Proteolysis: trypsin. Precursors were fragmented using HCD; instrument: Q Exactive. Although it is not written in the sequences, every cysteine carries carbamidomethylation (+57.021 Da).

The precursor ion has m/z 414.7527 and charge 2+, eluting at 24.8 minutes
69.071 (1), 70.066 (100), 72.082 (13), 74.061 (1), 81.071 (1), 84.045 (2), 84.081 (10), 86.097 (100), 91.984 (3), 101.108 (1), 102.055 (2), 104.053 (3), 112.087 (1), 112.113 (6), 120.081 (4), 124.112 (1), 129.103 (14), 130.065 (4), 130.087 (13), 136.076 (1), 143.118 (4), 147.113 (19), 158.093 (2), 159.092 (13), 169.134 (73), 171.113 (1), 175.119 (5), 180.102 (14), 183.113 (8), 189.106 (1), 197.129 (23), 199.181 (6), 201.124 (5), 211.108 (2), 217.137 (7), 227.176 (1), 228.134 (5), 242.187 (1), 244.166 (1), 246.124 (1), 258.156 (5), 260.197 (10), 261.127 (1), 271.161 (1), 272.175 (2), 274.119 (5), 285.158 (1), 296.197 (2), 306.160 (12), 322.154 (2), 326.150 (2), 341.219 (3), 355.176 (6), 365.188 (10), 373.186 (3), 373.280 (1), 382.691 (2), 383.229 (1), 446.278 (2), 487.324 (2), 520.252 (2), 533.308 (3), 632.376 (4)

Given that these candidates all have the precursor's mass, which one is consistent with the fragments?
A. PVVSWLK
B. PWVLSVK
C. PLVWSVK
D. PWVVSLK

Answer: A, PVVSWLK.

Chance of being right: 95%
Peaks accounted for:
mz,ion
70.066,imm(P)
72.082,imm(V)
84.081,imm(K-NH3)
86.097,imm(L/I)
101.108,imm(K)
129.103,y1-H2O
130.087,y1-NH3
147.113,y1
159.092,imm(W)
169.134,a2
197.129,b2
242.187,y2-H2O
246.124,int. SW-CO
260.197,y2
274.119,int. SW
296.197,b3
355.176,int. VSW-H2O
373.186,int. VSW
383.229,b4
446.278,y3
533.308,y4
632.376,y5